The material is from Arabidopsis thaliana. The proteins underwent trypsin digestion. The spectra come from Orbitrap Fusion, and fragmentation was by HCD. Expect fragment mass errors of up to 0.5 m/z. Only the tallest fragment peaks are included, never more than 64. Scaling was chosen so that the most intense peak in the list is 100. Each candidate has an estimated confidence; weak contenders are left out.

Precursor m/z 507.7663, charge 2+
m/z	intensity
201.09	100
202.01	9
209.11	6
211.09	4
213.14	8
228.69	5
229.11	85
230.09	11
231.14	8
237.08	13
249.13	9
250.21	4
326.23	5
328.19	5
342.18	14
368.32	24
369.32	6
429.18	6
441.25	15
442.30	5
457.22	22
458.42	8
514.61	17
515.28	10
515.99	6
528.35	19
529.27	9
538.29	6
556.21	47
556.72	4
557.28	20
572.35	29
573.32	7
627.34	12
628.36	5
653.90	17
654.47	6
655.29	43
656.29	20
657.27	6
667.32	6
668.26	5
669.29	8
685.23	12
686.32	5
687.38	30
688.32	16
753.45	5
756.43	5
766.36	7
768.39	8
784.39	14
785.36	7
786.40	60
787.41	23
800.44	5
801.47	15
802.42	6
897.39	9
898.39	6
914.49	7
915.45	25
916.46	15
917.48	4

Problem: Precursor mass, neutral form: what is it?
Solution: Result 1013.518 Da; calc: (m/z − 1.00728) × 2.

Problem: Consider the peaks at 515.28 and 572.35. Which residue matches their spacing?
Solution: Measured gap 57.07 versus residue mass 57.02: a match to glycine (G).

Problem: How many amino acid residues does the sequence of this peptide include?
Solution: It has 9 residues.

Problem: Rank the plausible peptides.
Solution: VEVDGFHVL (99%)

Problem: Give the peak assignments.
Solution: [(201.09, "a2+"), (211.09, "b2-H2O+"), (213.14, "y2-H2O+"), (229.11, "b2+"), (328.19, "b3+"), (368.32, "y3+"), (369.32, "y3+ isotope"), (515.28, "y4+"), (572.35, "y5+"), (573.32, "y5+ isotope"), (669.29, "y6-H2O+"), (687.38, "y6+"), (688.32, "y6+ isotope"), (756.43, "a7+"), (766.36, "b7-H2O+"), (768.39, "y7-H2O+"), (784.39, "b7+"), (785.36, "b7+ isotope"), (786.40, "y7+"), (787.41, "y7+ isotope"), (915.45, "y8+"), (916.46, "y8+ isotope")]

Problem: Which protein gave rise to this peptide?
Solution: ATP-dependent zinc metalloprotease FTSH 9, chloroplastic (FTSH9, Q9FIM2), residues 193 to 201 (other genes whose proteins hold it: 1).

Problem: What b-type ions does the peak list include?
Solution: b2, b3 and b7.